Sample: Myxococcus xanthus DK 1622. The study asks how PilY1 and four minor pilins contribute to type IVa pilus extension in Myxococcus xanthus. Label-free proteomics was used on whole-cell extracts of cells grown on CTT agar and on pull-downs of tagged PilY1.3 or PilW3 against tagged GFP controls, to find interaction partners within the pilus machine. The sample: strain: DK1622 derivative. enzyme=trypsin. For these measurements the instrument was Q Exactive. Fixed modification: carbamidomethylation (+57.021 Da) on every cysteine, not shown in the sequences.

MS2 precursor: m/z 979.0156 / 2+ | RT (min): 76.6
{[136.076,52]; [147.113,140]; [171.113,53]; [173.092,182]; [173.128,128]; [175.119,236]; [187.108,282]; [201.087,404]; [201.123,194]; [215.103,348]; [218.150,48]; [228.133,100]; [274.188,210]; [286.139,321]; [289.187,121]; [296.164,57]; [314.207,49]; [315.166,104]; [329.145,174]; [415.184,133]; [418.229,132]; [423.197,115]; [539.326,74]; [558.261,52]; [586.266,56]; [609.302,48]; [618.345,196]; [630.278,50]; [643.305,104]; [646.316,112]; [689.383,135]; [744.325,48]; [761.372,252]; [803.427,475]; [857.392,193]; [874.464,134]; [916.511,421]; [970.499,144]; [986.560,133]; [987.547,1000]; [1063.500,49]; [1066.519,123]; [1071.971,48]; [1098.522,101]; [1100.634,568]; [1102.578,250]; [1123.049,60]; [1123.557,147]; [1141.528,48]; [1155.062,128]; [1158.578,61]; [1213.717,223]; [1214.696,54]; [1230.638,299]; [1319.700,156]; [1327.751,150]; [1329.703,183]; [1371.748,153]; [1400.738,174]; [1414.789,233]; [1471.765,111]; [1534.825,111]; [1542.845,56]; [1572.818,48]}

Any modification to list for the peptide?
The answer is no.

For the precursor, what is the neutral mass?
From (m/z − 1.00728) × 2 we get 1956.017 Da.

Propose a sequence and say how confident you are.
{"DVAEQSNLLALNASIEAAK": 0.99}

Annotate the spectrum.
m/z 147.11: y1 +K
m/z 218.15: y2 +A
m/z 289.19: y3 +A
m/z 418.23: y4 +E
m/z 618.35: y6 +SI
m/z 689.38: y7 +A
m/z 803.43: y8 +N
m/z 916.51: y9 +L
m/z 987.55: y10 +A
m/z 1100.63: y11 +L
m/z 1213.72: y12 +L
m/z 1327.75: y13 +N
m/z 1414.79: y14 +S
m/z 1542.85: y15 +Q
m/z 215.10: b2 +DV
m/z 286.14: b3 +A
m/z 415.18: b4 +E
m/z 630.28: b6 +QS
m/z 857.39: b8 +NL
m/z 201.12: y2-NH3
m/z 187.11: a2
m/z 171.11: internal-VA
m/z 173.09: internal-AE-CO
m/z 201.09: internal-AE
m/z 228.13: internal-NL
m/z 315.17: internal-SNL
m/z 329.15: internal-AEQ

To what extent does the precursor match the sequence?
Against the calculated m/z of 979.0155, the error is +0.1 ppm.

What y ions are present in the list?
y1, y2, y3, y4, y6, y7, y8, y9, y10, y11, y12, y13, y14 and y15.